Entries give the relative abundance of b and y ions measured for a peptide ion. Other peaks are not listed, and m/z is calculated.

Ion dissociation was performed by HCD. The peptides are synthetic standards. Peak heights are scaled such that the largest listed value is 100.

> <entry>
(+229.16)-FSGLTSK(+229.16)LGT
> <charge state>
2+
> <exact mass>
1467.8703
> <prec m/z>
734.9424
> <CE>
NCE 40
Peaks
377.2386 ... 37.0 = b1
464.2707 ... 22.0 = b2
521.2921 ... 31.0 = b3
590.3605 ... 39.0 = b7++
634.3762 ... 34.0 = b4
646.9026 ... 16.0 = b8++
647.4290 ... 20.0 = y4
675.4133 ... 13.0 = b9++
734.4610 ... 36.0 = y5
735.4238 ... 100.0 = b5
822.4559 ... 17.0 = b6
835.5087 ... 23.0 = y6
948.5927 ... 6.0 = y7
1005.6142 ... 17.0 = y8
1092.6462 ... 27.0 = y9

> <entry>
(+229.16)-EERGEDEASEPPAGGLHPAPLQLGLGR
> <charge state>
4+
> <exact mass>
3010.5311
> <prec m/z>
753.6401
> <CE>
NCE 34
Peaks
175.1190 ... 5.0 = y1
402.2459 ... 2.0 = y4
427.2664 ... 13.0 = y8++
462.7849 ... 2.0 = y9++
473.2274 ... 21.0 = b6++
511.3113 ... 6.0 = y10++
515.3300 ... 2.0 = y5
537.7487 ... 3.0 = b7++
573.2673 ... 2.0 = b8++
579.8408 ... 8.0 = y11++
616.7833 ... 7.0 = b9++
643.3886 ... 3.0 = y6
664.3150 ... 28.0 = b17+++
681.3046 ... 42.0 = b10++
696.6659 ... 2.0 = b18+++
720.3449 ... 14.0 = b19+++
729.8309 ... 21.0 = b11++
756.4727 ... 2.0 = y7
777.4492 ... 3.0 = y16++
778.3573 ... 3.0 = b12++
813.8759 ... 6.0 = b13++
825.9756 ... 15.0 = y17++
842.3866 ... 3.0 = b14++
853.5254 ... 36.0 = y8
870.8973 ... 90.0 = b15++
924.5625 ... 10.0 = y9
927.4394 ... 62.0 = b16++
945.4475 ... 6.0 = b6
995.9688 ... 6.0 = b17++
1021.6153 ... 100.0 = y10
1034.0527 ... 6.0 = y21++
1361.6018 ... 12.0 = b10

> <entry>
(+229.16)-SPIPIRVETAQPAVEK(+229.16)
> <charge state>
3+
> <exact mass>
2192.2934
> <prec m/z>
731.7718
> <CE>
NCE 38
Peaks
317.2022 ... 97.0 = b1
376.2757 ... 83.0 = y1
386.7419 ... 17.0 = y5++
414.2550 ... 2.0 = b2
447.2921 ... 16.0 = b6++
496.8264 ... 2.0 = b7++
505.3183 ... 57.0 = y2
527.3391 ... 79.0 = b3
561.3477 ... 20.0 = b8++
604.3867 ... 36.0 = y3
611.8715 ... 7.0 = b9++
624.3918 ... 2.0 = b4
647.3900 ... 15.0 = b10++
675.4238 ... 26.0 = y4
711.4193 ... 60.0 = b11++
728.9197 ... 2.0 = y11++
737.4759 ... 10.0 = b5
759.9457 ... 11.0 = b12++
772.4766 ... 100.0 = y5
795.4643 ... 22.0 = b13++
833.9881 ... 24.0 = y13++
844.9985 ... 9.0 = b14++
900.5352 ... 5.0 = y6
909.5198 ... 9.0 = b15++
939.0565 ... 51.0 = y15++
971.5723 ... 5.0 = y7
1072.6200 ... 6.0 = y8
1121.6880 ... 3.0 = b8
1201.6626 ... 2.0 = y9
1222.7357 ... 2.0 = b9
1293.7728 ... 4.0 = b10
1300.7310 ... 3.0 = y10
1421.8314 ... 8.0 = b11

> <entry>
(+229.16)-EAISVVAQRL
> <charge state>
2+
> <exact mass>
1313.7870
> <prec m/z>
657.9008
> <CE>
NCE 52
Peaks
132.1019 ... 6.0 = y1
288.2030 ... 11.0 = y2
359.2128 ... 86.0 = b1
416.2616 ... 3.0 = y3
430.2499 ... 83.0 = b2
487.2987 ... 6.0 = y4
543.3340 ... 59.0 = b3
586.3671 ... 8.0 = y5
630.3660 ... 100.0 = b4
729.4344 ... 28.0 = b5
772.4676 ... 6.0 = y7
828.5028 ... 8.0 = b6
956.5887 ... 2.0 = y9

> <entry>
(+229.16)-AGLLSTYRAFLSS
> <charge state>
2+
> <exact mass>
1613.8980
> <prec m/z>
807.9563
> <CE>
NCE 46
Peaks
106.0499 ... 3.0 = y1
193.0819 ... 6.0 = y2
301.2073 ... 38.0 = b1
358.2288 ... 67.0 = b2
471.3128 ... 100.0 = b3
546.3242 ... 14.0 = b8++
584.3969 ... 68.0 = b4
671.4290 ... 41.0 = b5
680.3726 ... 7.0 = y6
772.4766 ... 34.0 = b6
843.4359 ... 5.0 = y7
935.5400 ... 12.0 = b7
1031.5156 ... 7.0 = y9
1144.5997 ... 5.0 = y10
1314.7052 ... 6.0 = y12

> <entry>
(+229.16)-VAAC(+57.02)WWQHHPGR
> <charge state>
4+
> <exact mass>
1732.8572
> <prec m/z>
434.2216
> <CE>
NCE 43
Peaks
165.1002 ... 3.0 = y3++
175.1190 ... 36.0 = y1
232.1404 ... 11.0 = y2
233.6297 ... 6.0 = y4++
302.1591 ... 8.0 = y5++
329.1932 ... 93.0 = y3
329.2386 ... 68.0 = b1
400.2757 ... 100.0 = b2
459.2281 ... 1.0 = y7++
466.2521 ... 29.0 = y4
471.3128 ... 45.0 = b3
603.3110 ... 16.0 = y5
631.3435 ... 10.0 = b4
731.3696 ... 5.0 = y6
917.4489 ... 2.0 = y7

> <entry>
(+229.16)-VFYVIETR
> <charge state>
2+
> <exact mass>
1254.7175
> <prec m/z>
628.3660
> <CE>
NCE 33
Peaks
175.1190 ... 22.0 = y1
276.1666 ... 100.0 = y2
329.2386 ... 28.0 = b1
405.2092 ... 1.0 = y3
476.3070 ... 11.0 = b2
518.2933 ... 3.0 = y4
617.3617 ... 4.0 = y5
639.3704 ... 20.0 = b3
738.4388 ... 28.0 = b4
780.4250 ... 7.0 = y6
851.5228 ... 18.0 = b5
927.4935 ... 21.0 = y7
980.5654 ... 32.0 = b6
1081.6132 ... 3.0 = b7

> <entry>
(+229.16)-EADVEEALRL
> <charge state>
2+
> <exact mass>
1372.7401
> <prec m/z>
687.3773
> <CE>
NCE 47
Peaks
132.1019 ... 4.0 = y1
288.2030 ... 14.0 = y2
359.2128 ... 31.0 = b1
401.2871 ... 4.0 = y3
430.2499 ... 12.0 = b2
472.3242 ... 14.0 = y4
545.2769 ... 100.0 = b3
601.3668 ... 13.0 = y5
644.3453 ... 43.0 = b4
730.4094 ... 4.0 = y6
773.3879 ... 51.0 = b5
829.4778 ... 21.0 = y7
902.4305 ... 43.0 = b6
944.5048 ... 3.0 = y8
973.4676 ... 9.0 = b7
1015.5419 ... 4.0 = y9

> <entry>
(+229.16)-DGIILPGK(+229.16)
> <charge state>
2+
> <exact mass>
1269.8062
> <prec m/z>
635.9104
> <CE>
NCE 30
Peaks
345.1971 ... 81.0 = b1
376.2757 ... 10.0 = y1
402.2186 ... 8.0 = b2
433.2972 ... 2.0 = y2
515.3027 ... 28.0 = b3
530.3500 ... 100.0 = y3
628.3867 ... 47.0 = b4
643.4340 ... 36.0 = y4
741.4708 ... 60.0 = b5
756.5181 ... 19.0 = y5
869.6022 ... 3.0 = y6
926.6236 ... 38.0 = y7

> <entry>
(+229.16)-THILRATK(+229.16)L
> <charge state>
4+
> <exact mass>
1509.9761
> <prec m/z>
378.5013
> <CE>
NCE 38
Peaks
132.1019 ... 9.0 = y1
234.6420 ... 13.0 = b2++
284.1869 ... 4.0 = b5+++
291.1841 ... 5.0 = b3++
331.2179 ... 58.0 = b1
347.7261 ... 3.0 = b4++
394.2624 ... 4.0 = y8+++
409.2765 ... 37.0 = y5++
425.7767 ... 4.0 = b5++
460.6344 ... 2.0 = b8+++
461.2952 ... 1.0 = b6++
465.8185 ... 100.0 = y6++
468.2768 ... 65.0 = b2
489.3598 ... 14.0 = y2
511.8191 ... 3.0 = b7++
522.3605 ... 47.0 = y7++
581.3608 ... 7.0 = b3
590.4075 ... 8.0 = y3
590.8900 ... 3.0 = y8++
661.4446 ... 16.0 = y4
694.4449 ... 1.0 = b4

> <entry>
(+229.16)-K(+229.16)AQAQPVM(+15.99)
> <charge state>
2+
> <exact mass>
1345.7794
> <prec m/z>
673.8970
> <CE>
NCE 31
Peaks
166.0532 ... 14.0 = y1
265.1216 ... 5.0 = y2
362.1744 ... 52.0 = y3
429.2841 ... 6.0 = b4++
490.2330 ... 2.0 = y4
493.3134 ... 94.0 = b5++
541.8398 ... 19.0 = b6++
587.4281 ... 5.0 = b1
591.3740 ... 100.0 = b7++
658.4652 ... 2.0 = b2
786.5238 ... 6.0 = b3
857.5609 ... 12.0 = b4
985.6195 ... 69.0 = b5
1181.7407 ... 3.0 = b7